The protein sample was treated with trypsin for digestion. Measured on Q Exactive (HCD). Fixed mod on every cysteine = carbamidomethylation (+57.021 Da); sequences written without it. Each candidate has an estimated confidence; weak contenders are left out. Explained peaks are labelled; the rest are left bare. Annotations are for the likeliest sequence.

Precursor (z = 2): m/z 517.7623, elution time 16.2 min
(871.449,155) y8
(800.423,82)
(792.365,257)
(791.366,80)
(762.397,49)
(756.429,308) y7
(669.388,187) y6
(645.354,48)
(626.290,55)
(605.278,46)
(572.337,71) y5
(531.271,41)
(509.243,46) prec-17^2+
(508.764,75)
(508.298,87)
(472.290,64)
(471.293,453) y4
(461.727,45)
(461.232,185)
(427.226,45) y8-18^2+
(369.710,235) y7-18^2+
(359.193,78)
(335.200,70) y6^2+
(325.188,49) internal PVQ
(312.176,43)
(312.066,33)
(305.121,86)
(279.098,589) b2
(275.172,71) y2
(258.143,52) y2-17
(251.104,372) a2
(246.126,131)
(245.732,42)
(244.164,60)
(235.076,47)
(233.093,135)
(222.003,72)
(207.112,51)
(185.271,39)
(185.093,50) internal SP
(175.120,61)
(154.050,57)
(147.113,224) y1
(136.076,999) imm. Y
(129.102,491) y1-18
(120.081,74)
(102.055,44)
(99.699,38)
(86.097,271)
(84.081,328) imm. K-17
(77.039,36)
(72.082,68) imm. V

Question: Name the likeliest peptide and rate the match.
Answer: {"YDSPTPVQK": "very strong"}

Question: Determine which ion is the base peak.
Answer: Peak at m/z 136.076, assigned imm. Y: the immonium ion of tyrosine.

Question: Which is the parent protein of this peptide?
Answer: RNA helicase (PSYICH_LOCUS380, A0A9P0CH53), residues 265 to 273.

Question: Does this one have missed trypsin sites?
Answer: Zero.